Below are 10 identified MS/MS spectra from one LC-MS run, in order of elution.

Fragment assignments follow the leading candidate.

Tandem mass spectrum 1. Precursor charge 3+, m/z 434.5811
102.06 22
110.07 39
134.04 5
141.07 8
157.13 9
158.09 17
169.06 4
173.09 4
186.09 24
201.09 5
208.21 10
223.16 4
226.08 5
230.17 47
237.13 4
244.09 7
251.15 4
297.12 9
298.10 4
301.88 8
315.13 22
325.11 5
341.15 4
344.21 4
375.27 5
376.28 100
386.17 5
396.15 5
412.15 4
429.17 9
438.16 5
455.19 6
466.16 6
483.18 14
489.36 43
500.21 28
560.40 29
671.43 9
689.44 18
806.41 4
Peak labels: 376.28 (y1); 489.36 (y2); 560.40 (y3); 689.44 (y4); 186.09 (b2); 315.13 (b3); 429.17 (b4); 500.21 (b5); 671.43 (y4-H2O); 169.06 (b2-NH3); 297.12 (b3-H2O); 298.10 (b3-NH3); 412.15 (b4-NH3); 483.18 (b5-NH3); 158.09 (a2); 173.09 (int. AE-CO); 201.09 (int. AE); 226.08 (int. EN-H2O); 244.09 (int. EN); 386.17 (int. AENA); 102.06 (immonium E); 230.17 (tag ion)
Sequence: NAENAIEALK[TMT6plex] (99%)
Explained intensity: 76%

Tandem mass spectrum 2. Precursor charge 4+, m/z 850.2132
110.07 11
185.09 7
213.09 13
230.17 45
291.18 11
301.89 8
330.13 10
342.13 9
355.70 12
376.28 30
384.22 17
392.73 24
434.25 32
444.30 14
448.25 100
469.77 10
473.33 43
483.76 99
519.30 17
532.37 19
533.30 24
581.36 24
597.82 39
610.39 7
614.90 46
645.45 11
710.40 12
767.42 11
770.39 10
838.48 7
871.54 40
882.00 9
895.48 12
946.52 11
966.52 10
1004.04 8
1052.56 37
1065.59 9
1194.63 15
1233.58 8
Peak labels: 376.28 (y1); 532.37 (y3); 645.45 (y4); 871.54 (y6); 614.90 (y7 2+); 838.48 (y12 2+); 882.00 (y13 2+); 946.52 (y14 2+); 1004.04 (y15 2+); 1052.56 (y16 2+); 444.30 (b2); 581.36 (b3); 291.18 (b3 2+); 710.40 (b4); 355.70 (b4 2+); 767.42 (b5); 384.22 (b5 2+); 895.48 (b6); 448.25 (b6 2+); 966.52 (b7); 483.76 (b7 2+); 1065.59 (b8); 533.30 (b8 2+); 1194.63 (b9); 597.82 (b9 2+); 185.09 (int. PD-CO); 213.09 (int. PD); 342.13 (int. PDE); 110.07 (immonium H); 230.17 (tag ion)
Sequence: [TMT6plex]-TLHEGQAVEVPDESSSSADK[TMT6plex]PELGVK[TMT6plex] via the M+1 peak (99%)
Explained intensity: 81%
Protein's organism: Mus musculus

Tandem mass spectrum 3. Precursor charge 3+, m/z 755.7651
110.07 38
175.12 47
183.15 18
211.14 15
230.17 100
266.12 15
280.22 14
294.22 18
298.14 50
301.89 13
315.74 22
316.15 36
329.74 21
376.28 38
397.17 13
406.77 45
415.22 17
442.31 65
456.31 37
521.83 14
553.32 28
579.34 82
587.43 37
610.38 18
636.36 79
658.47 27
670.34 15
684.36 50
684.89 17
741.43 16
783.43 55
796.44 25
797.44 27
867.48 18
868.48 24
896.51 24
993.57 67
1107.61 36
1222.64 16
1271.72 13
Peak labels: 175.12 (y1); 553.32 (y4); 684.36 (y5); 783.43 (y6); 896.51 (y7); 993.57 (y8); 1107.61 (y9); 1222.64 (y10); 587.43 (b1); 294.22 (b1 2+); 658.47 (b2); 329.74 (b2 2+); 406.77 (b4 2+); 456.31 (b5 2+); 521.83 (b6 2+); 579.34 (b7 2+); 1271.72 (b8); 636.36 (b8 2+); 684.89 (b9 2+); 741.43 (b10 2+); 183.15 (int. PL-CO); 211.14 (int. PL); 266.12 (int. HQ); 397.17 (int. MHQ); 110.07 (immonium H); 230.17 (tag ion)
Sequence: [TMT6plex]-K[TMT6plex]APGVMDNPLVMHQLR via the M+1 peak (99%)
Explained intensity: 71%
Protein's organism: Mus musculus

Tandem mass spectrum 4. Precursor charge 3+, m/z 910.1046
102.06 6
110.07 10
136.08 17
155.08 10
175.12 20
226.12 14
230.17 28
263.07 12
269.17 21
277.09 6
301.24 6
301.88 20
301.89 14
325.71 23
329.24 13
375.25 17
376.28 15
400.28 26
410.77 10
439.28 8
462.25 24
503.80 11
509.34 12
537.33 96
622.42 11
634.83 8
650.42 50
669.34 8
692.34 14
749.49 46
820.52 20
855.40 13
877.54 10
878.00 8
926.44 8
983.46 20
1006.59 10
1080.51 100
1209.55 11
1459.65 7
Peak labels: 175.12 (y1); 462.25 (y4); 692.34 (y6); 855.40 (y7); 926.44 (y8); 983.46 (y9); 1080.51 (y10); 1209.55 (y11); 1459.65 (y13); 329.24 (b1); 400.28 (b2); 537.33 (b3); 269.17 (b3 2+); 650.42 (b4); 325.71 (b4 2+); 749.49 (b5); 375.25 (b5 2+); 820.52 (b6); 410.77 (b6 2+); 877.54 (b7); 439.28 (b7 2+); 1006.59 (b8); 503.80 (b8 2+); 634.83 (b10 2+); 669.34 (b11-H2O 2+); 301.24 (a1); 509.34 (a3); 622.42 (a4); 155.08 (int. PG); 226.12 (int. PGA); 263.07 (int. M[Oxidation]D); 277.09 (int. EM[Oxidation]); 102.06 (immonium E); 110.07 (immonium H); 136.08 (immonium Y); 230.17 (tag ion)
Sequence: [TMT6plex]-VAHIVAGEM[Oxidation]DSYEPGAYTEGVMR via the M+1 peak (99%)
Explained intensity: 93%
Protein's organism: Mus musculus

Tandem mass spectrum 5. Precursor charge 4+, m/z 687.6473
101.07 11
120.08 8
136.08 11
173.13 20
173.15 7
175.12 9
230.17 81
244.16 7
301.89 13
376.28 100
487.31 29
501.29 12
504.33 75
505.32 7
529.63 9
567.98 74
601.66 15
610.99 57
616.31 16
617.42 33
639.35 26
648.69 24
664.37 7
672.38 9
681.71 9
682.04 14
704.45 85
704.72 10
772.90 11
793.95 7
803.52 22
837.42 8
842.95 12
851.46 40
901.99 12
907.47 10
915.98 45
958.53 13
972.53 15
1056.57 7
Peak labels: 376.28 (y1); 504.33 (y2); 617.42 (y3); 704.45 (y4); 803.52 (y5); 501.29 (b3); 616.31 (b4); 793.95 (b10 2+); 529.63 (b10 3+); 851.46 (b11 2+); 567.98 (b11 3+); 915.98 (b12 2+); 610.99 (b12 3+); 972.53 (b13 2+); 648.69 (b13 3+); 681.71 (b14 3+); 487.31 (y2-NH3); 244.16 (y2-NH3 2+); 664.37 (b8-NH3 2+); 842.95 (b11-NH3 2+); 907.47 (b12-NH3 2+); 1056.57 (b15-H2O 2+); 101.07 (immonium Q); 230.17 (tag ion); 682.04 (b14 3+ isotope)
Sequence: [TMT6plex]-AAEDRSK[TMT6plex]QLEDELVSLQK[TMT6plex] via the M+1 peak (99%)
Explained intensity: 82%
Protein's organism: Mus musculus

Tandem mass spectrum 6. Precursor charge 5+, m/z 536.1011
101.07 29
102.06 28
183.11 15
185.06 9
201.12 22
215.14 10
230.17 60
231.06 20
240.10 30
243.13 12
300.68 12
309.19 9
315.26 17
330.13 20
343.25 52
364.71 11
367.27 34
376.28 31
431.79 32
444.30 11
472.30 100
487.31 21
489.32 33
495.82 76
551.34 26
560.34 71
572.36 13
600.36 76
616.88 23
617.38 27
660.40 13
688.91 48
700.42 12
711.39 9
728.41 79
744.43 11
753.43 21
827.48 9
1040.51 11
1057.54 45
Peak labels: 376.28 (y1); 367.27 (y2 2+); 431.79 (y3 2+); 495.82 (y4 2+); 560.34 (y5 2+); 616.88 (y6 2+); 660.40 (y7 2+); 688.91 (y8 2+); 753.43 (y9 2+); 343.25 (b1); 472.30 (b2); 600.36 (b3); 728.41 (b4); 827.48 (b5); 1057.54 (b7); 487.31 (y4-NH3 2+); 551.34 (y5-H2O 2+); 744.43 (y9-H2O 2+); 711.39 (b4-NH3); 1040.51 (b7-NH3); 315.26 (a1); 444.30 (a2); 572.36 (a3); 700.42 (a4); 183.11 (int. SL-H2O); 201.12 (int. SL); 215.14 (int. LE-CO); 231.06 (int. DD); 243.13 (int. LE); 330.13 (int. VDD); 101.07 (immonium Q); 102.06 (immonium E); 230.17 (tag ion); 617.38 (y6 2+ isotope)
Sequence: [TMT6plex]-LEQQVDDLEGSLEQEK[TMT6plex]K[TMT6plex] via the M+1 peak (99%)
Explained intensity: 91%

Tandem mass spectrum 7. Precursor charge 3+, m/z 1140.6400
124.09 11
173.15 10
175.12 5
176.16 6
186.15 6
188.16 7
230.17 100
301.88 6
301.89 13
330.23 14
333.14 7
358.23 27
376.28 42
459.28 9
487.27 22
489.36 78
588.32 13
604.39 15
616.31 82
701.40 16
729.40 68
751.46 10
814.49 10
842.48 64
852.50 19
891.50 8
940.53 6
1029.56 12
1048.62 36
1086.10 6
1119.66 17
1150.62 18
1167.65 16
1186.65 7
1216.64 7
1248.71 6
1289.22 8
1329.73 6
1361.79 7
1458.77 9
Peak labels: 376.28 (y1); 489.36 (y2); 604.39 (y3); 751.46 (y4); 852.50 (y5); 1048.62 (y7); 1119.66 (y8); 1248.71 (y9); 1361.79 (y10); 1289.22 (y18 2+); 358.23 (b1); 487.27 (b2); 616.31 (b3); 729.40 (b4); 842.48 (b5); 1167.65 (b8); 891.50 (b11 2+); 1029.56 (b13 2+); 1086.10 (b14 2+); 1150.62 (b15 2+); 330.23 (a1); 459.28 (a2); 588.32 (a3); 701.40 (a4); 814.49 (a5); 940.53 (int. PLDQEK[TMT6plex]); 230.17 (tag ion)
Sequence: [TMT6plex]-QEEILPLDQEK[TMT6plex]FELEAPVTFDLK[TMT6plex] via the M+1 peak (99%)
Explained intensity: 88%
Protein's organism: Mus musculus

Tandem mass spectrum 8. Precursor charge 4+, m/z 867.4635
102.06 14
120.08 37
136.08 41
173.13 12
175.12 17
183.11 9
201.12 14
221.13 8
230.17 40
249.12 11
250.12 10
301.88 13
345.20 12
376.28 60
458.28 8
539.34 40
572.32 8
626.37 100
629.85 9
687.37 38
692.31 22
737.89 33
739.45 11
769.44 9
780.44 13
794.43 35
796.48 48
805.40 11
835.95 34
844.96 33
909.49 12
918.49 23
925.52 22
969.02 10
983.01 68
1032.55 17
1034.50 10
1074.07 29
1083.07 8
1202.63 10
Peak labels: 376.28 (y1); 539.34 (y2); 626.37 (y3); 739.45 (y4); 796.48 (y5); 925.52 (y6); 1202.63 (y8); 345.20 (b1); 458.28 (b2); 572.32 (b3); 629.85 (b7 2+); 687.37 (b8 2+); 737.89 (b9 2+); 794.43 (b10 2+); 844.96 (b11 2+); 918.49 (b12 2+); 983.01 (b13 2+); 1032.55 (b14 2+); 1083.07 (b15 2+); 835.95 (b11-H2O 2+); 909.49 (b12-H2O 2+); 1074.07 (b15-H2O 2+); 173.13 (int. VT-CO); 183.11 (int. VT-H2O); 201.12 (int. VT); 221.13 (int. TF-CO); 249.12 (int. TF); 102.06 (immonium E); 120.08 (immonium F); 136.08 (immonium Y); 230.17 (tag ion)
Sequence: [TMT6plex]-DINAEEK[TMT6plex]DTITFEVTVNYEGISYK[TMT6plex] via the M+1 peak (99%)
Explained intensity: 88%
Protein's organism: Mus musculus

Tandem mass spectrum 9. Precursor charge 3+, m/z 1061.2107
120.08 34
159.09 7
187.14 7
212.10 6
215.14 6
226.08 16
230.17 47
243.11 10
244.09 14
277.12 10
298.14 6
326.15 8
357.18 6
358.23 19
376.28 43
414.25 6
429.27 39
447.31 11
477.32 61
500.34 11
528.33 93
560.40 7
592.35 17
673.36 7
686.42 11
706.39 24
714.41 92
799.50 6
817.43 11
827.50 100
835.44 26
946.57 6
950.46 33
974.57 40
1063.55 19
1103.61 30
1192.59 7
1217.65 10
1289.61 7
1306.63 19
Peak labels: 376.28 (y1); 477.32 (y2); 592.35 (y3); 706.39 (y4); 835.44 (y5); 950.46 (y6); 1063.55 (y7); 1192.59 (y8); 1306.63 (y9); 358.23 (b1); 429.27 (b2); 528.33 (b3); 714.41 (b4); 827.50 (b5); 974.57 (b6); 1103.61 (b7); 1217.65 (b8); 817.43 (y5-H2O); 1289.61 (y9-NH3); 500.34 (a3); 686.42 (a4); 799.50 (a5); 946.57 (a6); 187.14 (int. TL-CO); 215.14 (int. TL); 226.08 (int. EN-H2O); 243.11 (int. NQ); 244.09 (int. EN); 277.12 (int. FE); 357.18 (int. INE); 120.08 (immonium F); 159.09 (immonium W); 230.17 (tag ion)
Sequence: [TMT6plex]-QAVWLFENQTLDSINELDENDTK[TMT6plex] via the M+1 peak (99%)
Explained intensity: 95%
Protein's organism: Mus musculus

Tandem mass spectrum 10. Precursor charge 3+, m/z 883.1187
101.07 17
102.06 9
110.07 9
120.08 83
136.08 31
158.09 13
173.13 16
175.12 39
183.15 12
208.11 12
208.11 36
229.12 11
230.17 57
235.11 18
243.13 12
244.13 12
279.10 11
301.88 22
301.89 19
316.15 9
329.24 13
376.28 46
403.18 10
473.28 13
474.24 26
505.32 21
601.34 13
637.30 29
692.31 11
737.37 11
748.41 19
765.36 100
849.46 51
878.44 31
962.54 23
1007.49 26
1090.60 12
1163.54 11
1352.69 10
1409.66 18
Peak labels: 175.12 (y1); 473.28 (y5); 601.34 (y6); 748.41 (y7); 849.46 (y8); 962.54 (y9); 1090.60 (y10); 1352.69 (y12); 474.24 (b2); 637.30 (b3); 765.36 (b4); 878.44 (b5); 1007.49 (b6); 1409.66 (b10); 158.09 (y1-NH3); 1163.54 (b8-H2O); 737.37 (a4); 229.12 (int. ID); 243.13 (int. IE); 279.10 (int. DY); 316.15 (int. SID); 403.18 (int. SSID); 101.07 (immonium Q); 102.06 (immonium E); 120.08 (immonium F); 136.08 (immonium Y); 230.17 (tag ion)
Sequence: [TMT6plex]-EDYQIESSIDFQITFQGGIAR via the M+1 peak (99%)
Explained intensity: 74%
Protein's organism: Mus musculus

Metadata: Sample organism: Mus musculus. Conditions of this sample: material: heart; mixed conditions: sexes and strains or genotypes in one TMT set; fraction: 3. Digestion of the proteins employed trypsin. Fragment spectra were generated by HCD and measured on Q Exactive HF.